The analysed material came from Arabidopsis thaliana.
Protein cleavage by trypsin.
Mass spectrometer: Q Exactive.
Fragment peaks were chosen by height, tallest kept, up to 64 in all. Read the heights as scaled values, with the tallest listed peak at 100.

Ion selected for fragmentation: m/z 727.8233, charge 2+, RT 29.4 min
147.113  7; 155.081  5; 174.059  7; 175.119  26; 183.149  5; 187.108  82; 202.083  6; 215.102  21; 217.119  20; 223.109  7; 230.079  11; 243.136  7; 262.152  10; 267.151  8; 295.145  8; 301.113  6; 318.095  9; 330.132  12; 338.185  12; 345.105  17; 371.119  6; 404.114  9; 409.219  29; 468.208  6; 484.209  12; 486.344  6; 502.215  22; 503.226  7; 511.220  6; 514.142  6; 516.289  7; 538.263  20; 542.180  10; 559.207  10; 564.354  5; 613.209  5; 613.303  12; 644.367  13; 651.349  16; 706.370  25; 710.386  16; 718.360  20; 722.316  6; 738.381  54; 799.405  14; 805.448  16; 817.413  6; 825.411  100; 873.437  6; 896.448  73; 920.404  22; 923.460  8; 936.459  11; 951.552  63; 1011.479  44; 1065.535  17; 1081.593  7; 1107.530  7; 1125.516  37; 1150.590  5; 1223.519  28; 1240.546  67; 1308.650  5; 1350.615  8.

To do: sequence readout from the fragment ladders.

Taking the precursor at m/z 727.8233 with its charge of 2+, we get a neutral mass of 1453.632 Da.

With water plus a proton (19.018) as the starting point, the y ladder from the C-terminus reads:
y1 175.119: +156.101 = R
y2 338.185: +163.066 = Y
y3 409.219: +71.034 = A
y4 538.263: +129.044 = E
y5 651.349: +113.086 = L/I
y6 738.381: +87.032 = S
y7 825.411: +87.030 = S
y8 896.448: +71.037 = A
y9 1011.479: +115.031 = D
y10 1125.516: +114.037 = N
y11 1240.546: +115.030 = D
Delta (MH+ - last y): 214.09 = maybe D + V; order not shown

From the N-terminus, the b series, with one proton (1.007) as its origin:
b2 215.102: +214.095 = maybe D + V; order not shown
b3 330.132: +115.030 = D
b5 559.207: +229.075 = maybe D + N; order not shown

The steps fix (214.095 Da)DNDASSLEAYR, where a mass stands for residues that they leave open. Leu and Ile weigh the same, so both are written L.

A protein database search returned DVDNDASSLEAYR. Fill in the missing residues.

214.095 = DV (calculated 214.095)
The whole peptide comes to 1453.632 Da, against 1453.632 measured.

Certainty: secure
Explained peaks: 175.119 [y1], 338.185 [y2], 409.219 [y3], 538.263 [y4], 651.349 [y5], 738.381 [y6], 825.411 [y7], 896.448 [y8], 1011.479 [y9], 1125.516 [y10], 1240.546 [y11], 215.102 [b2], 330.132 [b3], 559.207 [b5], 1223.519 [y11-NH3], 542.180 [b5-NH3], 613.209 [b6-NH3], 187.108 [a2], 202.083 [internal DN-CO], 230.079 [internal DN], 243.136 [internal LE], 301.113 [internal NDA], 345.105 [internal DND]